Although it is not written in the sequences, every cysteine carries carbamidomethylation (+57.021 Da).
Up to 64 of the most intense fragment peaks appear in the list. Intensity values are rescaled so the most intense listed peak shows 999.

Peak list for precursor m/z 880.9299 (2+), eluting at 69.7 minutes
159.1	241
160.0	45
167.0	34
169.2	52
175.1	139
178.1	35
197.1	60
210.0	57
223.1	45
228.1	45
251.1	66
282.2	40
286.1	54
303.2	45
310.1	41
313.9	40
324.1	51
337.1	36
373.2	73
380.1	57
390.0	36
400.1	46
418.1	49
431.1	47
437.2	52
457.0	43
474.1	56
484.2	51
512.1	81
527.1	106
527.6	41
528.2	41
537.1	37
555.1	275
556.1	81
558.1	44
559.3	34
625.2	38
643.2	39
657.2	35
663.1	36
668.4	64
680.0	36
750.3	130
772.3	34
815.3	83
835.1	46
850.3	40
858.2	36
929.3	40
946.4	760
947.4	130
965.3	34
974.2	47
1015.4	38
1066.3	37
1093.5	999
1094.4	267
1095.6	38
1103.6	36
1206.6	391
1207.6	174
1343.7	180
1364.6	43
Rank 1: (carb)-STWHIFPVSSCIQR
Estimated probability: 0.80
Ions assigned: Imm-W at 159.1; y1 at 175.1; y2-NH3 at 286.1; y2 at 303.2; b3-H2O at 400.1; b3 at 418.1; a4 at 527.1; b4-H2O at 537.1; b4 at 555.1; b4+i at 556.1; b5 at 668.4; y6 at 750.3; b6 at 815.3; y8-NH3 at 929.3; y8 at 946.4; y8+i at 947.4; y9 at 1093.5; y9+i at 1094.4; y10 at 1206.6; y10+i at 1207.6; y11 at 1343.7

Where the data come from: Digestion was done with trypsin. Precursor fragmentation: HCD. Expect fragment mass errors of up to 0.5 m/z.